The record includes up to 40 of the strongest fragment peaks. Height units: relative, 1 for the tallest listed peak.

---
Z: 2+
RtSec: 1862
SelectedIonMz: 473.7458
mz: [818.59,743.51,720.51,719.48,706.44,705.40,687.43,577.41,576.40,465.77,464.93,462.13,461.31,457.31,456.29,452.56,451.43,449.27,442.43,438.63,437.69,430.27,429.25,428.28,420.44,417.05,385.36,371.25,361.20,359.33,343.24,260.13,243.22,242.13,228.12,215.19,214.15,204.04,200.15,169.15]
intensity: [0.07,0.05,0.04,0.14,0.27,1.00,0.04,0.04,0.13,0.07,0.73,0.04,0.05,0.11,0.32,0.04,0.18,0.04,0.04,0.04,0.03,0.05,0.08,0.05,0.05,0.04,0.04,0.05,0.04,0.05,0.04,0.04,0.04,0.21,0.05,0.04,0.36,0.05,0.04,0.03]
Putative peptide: (cam)-ALEDSGIGK
Confidence in the match: 65%
Alternatives: none of these (35%)
Precursor neutral mass: 945.477 Da
Annotation: 204.04 [y2] | 461.31 [y5] | 576.40 [y6] | 705.40 [y7] | 818.59 [y8] | 242.13 [b2] | 371.25 [b3] | 743.51 [b7] | 687.43 [y7-H2O] | 214.15 [a2] | 343.24 [a3] | 464.93 [parent-H2O++] | 577.41 [y6 isotope] | 706.44 [y7 isotope]

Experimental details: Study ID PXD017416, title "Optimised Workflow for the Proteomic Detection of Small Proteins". The sample is from Bacillus subtilis subsp. subtilis str. 168. Sample conditions: strain: 168 trp+; material: cells; extract: trypsin digest; method: LTQ Orbitrap Elite, CID. The protein sample was treated with trypsin for digestion. Fragmentation: CID. MS2 resolution: low (0.5 m/z tolerance).